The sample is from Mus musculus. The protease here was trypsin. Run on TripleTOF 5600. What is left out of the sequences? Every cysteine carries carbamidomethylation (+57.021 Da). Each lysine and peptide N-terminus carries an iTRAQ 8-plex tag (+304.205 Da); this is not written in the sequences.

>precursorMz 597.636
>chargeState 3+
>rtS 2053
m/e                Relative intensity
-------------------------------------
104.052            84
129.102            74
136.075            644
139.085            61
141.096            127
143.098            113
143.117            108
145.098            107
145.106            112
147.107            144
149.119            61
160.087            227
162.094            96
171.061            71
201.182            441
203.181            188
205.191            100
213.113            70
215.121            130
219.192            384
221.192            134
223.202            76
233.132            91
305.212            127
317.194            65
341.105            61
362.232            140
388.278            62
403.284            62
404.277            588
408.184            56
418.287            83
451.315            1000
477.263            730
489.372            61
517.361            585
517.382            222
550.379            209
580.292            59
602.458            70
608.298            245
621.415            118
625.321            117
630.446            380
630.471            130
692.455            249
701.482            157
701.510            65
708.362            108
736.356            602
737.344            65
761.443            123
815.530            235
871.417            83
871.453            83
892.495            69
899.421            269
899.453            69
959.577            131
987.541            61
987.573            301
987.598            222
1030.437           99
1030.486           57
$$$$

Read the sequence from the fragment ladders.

Neutral mass 1789.886 Da (precursor m/z 597.636, 3+).

y fragments, read from the C-terminus, starting with one water and one proton (19.018):
y1 451.315: +432.297 = K(+304.21)
y3 761.443: +310.128 = a gap that may be F + Y (this step gives no order)
y4 892.495: +131.052 = M
Subtracting the last y ion from MH+: 898.40 = an unresolved gap

b series read N-terminus first; origin at a proton (1.007):
b1 362.232: +361.225 = G with the terminal +304.21
b2 477.263: +115.031 = D
b3 608.298: +131.035 = M
b4 736.356: +128.058 = Q
b5 899.421: +163.065 = Y

Reading, N- to C-terminus: GDMQYM<310.128>K (unresolved stretches are given as masses).

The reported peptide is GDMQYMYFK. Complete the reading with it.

Gap 310.128 -> YF (310.132)
The whole peptide comes to 1789.899 Da, against 1789.886 measured.

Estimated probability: 0.99
Interpreted peaks: 451.32 (y1); 477.26 (b2); 136.08 (imm(Y)); 736.36 (b4); 899.42 (b5); 608.30 (b3); 362.23 (b1); 305.21 (tag ion); 761.44 (y3); 708.36 (a4); 104.05 (imm(M)); 892.50 (y4)